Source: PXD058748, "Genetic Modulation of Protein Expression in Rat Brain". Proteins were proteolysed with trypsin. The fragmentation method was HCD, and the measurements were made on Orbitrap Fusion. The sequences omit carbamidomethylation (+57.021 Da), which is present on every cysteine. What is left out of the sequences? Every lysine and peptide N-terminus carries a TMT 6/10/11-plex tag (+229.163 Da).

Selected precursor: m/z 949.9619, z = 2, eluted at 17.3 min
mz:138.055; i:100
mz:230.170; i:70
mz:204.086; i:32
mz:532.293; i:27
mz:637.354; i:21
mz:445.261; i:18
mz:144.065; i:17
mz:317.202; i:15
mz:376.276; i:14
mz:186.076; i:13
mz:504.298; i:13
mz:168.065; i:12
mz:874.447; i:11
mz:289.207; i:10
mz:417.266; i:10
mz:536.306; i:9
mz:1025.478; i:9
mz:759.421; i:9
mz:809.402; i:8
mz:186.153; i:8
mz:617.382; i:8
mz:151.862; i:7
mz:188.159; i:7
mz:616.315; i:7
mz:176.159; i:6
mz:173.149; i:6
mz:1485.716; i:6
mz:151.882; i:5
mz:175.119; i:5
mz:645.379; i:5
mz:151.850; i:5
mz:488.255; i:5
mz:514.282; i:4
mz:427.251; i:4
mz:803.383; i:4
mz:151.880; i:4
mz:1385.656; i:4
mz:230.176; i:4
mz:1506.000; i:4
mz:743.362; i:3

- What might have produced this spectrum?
  SQSINDSEGDTCK (99%)

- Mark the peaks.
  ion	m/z
whole tag	230.170
a1	289.207
b1	317.202
y1	376.276
a2	417.266
b2-H2O	427.251
b2	445.261
a3	504.298
b3-H2O	514.282
b3	532.293
y2	536.306
a4	617.382
y3	637.354
b4	645.379
b5	759.421
y5	809.402
b6	874.447
y7	1025.478

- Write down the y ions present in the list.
  y1, y2, y3, y5 and y7.

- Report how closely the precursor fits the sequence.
  Calculated m/z: 949.9619; error: 0.0 ppm.

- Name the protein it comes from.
  Voltage-gated inwardly rectifying potassium channel KCNH7 (Kcnh7, O54852), residues 872 to 884.